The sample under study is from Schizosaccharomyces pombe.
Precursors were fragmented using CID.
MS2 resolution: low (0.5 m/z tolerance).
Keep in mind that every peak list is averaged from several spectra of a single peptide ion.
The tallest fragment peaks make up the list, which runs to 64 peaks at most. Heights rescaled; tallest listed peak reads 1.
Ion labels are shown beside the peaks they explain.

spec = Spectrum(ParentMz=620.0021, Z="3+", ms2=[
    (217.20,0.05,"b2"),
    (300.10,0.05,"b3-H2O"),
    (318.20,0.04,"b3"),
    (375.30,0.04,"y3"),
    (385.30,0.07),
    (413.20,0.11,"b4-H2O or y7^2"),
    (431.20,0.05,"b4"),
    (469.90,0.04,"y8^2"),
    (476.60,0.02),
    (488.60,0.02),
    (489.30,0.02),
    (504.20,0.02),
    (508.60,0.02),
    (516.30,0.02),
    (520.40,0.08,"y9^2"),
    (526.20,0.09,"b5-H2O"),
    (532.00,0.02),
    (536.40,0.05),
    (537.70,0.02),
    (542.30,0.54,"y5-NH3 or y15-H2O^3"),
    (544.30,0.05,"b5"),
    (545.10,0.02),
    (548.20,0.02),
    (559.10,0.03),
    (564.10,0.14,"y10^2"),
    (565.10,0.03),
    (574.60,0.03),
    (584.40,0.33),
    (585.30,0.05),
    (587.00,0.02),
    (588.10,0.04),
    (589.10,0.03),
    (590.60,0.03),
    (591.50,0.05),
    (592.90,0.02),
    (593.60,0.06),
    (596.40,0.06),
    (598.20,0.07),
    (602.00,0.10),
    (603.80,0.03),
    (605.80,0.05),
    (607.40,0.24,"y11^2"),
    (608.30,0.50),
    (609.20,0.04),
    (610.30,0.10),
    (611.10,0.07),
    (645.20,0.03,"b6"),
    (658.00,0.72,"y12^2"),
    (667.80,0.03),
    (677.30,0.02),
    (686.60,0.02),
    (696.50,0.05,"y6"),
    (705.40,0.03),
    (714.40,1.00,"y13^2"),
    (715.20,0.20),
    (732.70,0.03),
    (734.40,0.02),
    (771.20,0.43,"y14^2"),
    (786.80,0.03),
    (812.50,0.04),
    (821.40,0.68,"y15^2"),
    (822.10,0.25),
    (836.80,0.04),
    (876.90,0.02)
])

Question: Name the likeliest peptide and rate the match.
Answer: SETIITSSTLEHAISIR
Confidence: firm
Runners-up: none found

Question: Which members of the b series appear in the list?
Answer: b2, b3, b4, b5 and b6.

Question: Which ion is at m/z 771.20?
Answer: You are looking at y14^2 at m/z 771.20, which corresponds to the last 14 residues (IITSSTLEHAISIR), charge 2+.

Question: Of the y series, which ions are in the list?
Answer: y3, y6, y8, y9, y10, y11, y12, y13, y14 and y15.